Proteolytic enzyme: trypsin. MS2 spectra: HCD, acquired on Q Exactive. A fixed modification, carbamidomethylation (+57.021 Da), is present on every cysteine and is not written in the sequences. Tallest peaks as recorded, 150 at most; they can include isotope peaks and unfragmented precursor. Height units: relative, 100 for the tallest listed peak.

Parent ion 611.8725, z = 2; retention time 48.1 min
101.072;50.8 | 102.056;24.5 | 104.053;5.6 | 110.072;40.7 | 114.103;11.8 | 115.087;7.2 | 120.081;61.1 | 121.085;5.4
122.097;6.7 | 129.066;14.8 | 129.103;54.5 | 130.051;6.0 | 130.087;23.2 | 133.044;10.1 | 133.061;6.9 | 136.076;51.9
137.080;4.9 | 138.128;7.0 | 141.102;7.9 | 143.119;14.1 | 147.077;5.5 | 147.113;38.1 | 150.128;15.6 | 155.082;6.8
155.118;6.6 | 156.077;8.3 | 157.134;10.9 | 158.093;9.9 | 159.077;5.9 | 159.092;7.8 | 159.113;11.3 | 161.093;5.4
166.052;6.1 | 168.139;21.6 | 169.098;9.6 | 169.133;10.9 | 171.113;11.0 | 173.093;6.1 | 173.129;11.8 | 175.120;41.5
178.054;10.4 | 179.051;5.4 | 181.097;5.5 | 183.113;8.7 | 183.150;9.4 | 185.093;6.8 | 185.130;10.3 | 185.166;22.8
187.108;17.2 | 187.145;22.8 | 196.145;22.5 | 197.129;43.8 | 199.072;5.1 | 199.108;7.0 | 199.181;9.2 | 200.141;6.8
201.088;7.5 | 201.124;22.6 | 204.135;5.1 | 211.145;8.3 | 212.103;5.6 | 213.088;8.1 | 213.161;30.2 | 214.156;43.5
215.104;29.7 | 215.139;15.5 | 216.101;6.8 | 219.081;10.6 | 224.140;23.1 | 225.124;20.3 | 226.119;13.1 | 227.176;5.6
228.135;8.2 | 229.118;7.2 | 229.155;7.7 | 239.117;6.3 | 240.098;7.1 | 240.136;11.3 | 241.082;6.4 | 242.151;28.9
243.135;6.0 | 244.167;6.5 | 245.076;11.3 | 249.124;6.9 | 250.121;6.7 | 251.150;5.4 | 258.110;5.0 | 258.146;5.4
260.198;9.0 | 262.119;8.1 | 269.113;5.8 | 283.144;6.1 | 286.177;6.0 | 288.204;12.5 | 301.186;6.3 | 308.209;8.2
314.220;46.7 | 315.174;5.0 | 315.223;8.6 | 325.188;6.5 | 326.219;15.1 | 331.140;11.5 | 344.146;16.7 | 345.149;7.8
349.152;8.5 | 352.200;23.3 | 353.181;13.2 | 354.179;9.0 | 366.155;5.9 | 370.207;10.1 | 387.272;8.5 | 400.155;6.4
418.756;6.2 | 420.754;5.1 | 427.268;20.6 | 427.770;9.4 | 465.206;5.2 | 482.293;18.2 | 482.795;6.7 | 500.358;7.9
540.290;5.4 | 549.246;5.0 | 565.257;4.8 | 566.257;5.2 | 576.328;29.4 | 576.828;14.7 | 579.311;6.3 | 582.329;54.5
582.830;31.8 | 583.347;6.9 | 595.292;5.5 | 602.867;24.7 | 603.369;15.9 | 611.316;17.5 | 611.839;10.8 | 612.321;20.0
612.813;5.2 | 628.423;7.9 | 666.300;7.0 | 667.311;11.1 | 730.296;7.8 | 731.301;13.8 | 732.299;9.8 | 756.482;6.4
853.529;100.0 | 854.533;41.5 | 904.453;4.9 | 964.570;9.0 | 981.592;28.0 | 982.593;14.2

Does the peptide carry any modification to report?
No, there is none to report.

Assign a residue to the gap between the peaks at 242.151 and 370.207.
Gap: 128.056 | Match: glutamine (Q) | Residue mass: 128.059

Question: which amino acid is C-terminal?
R, that is, arginine.

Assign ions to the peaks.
{"101.072": "a1", "158.093": "y1-17", "175.120": "y1", "214.156": "a2", "224.140": "b2-18", "225.124": "b2-17", "242.151": "b2", "288.204": "y2", "352.200": "b3-18", "353.181": "b3-17", "354.179": "internal-QPQ", "370.207": "b3", "387.272": "y3", "418.756": "y7-17(2+)", "427.268": "y7(2+)", "427.770": "y7(2+) isotope", "500.358": "y4", "602.867": "prec-18(2+)", "603.369": "prec-18(2+) isotope", "628.423": "y5", "756.482": "y6", "853.529": "y7", "854.533": "y7 isotope", "964.570": "y8-17", "981.592": "y8", "982.593": "y8 isotope"}

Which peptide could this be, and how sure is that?
QIQPQQLVLR (prob. 0.99)